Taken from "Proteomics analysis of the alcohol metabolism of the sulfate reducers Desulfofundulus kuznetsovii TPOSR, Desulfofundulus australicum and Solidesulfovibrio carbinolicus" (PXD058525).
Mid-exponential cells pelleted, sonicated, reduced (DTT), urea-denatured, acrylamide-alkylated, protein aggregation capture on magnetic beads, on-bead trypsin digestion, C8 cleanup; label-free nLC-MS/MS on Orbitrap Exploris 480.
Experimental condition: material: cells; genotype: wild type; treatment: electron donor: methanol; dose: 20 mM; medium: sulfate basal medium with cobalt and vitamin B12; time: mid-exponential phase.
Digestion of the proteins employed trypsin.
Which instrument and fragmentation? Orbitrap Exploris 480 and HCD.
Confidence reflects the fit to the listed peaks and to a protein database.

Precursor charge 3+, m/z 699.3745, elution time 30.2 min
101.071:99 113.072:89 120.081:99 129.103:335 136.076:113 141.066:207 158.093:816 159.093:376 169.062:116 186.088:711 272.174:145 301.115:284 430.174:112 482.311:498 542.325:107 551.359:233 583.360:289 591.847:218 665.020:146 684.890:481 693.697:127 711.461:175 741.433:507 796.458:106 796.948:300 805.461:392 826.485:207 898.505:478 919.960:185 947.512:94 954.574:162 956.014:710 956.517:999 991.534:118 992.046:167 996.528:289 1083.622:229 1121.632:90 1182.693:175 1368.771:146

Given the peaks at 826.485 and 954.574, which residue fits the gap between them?
The observed gap, 128.089, agrees with the residue mass of lysine (K), 128.095.

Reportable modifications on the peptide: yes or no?
No modification to report.

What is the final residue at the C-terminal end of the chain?
Arginine (R).

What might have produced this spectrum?
NADWQLWVEKDKTPLPR 0.99

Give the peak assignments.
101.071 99 imm(Q)
113.072 89 unassigned
120.081 99 unassigned
129.103 335 unassigned
136.076 113 unassigned
141.066 207 unassigned
158.093 816 a2
159.093 376 imm(W)
169.062 116 b2-17
186.088 711 b2
272.174 145 y2
301.115 284 b3
430.174 112 internal DWQ
482.311 498 y4
542.325 107 unassigned
551.359 233 unassigned
583.360 289 y5
591.847 218 y10(2+)
665.020 146 unassigned
684.890 481 y11(2+)
693.697 127 precursor-17(3+)
711.461 175 y6
741.433 507 y12(2+)
796.458 106 y13-18(2+)
796.948 300 y13-17(2+)
805.461 392 y13(2+)
826.485 207 y7
898.505 478 y14(2+)
919.960 185 unassigned
947.512 94 y15-17(2+)
954.574 162 y8
956.014 710 y15(2+)
956.517 999 y15(2+) iso1
991.534 118 y16(2+)
992.046 167 unassigned
996.528 289 unassigned
1083.622 229 y9
1121.632 90 unassigned
1182.693 175 y10
1368.771 146 y11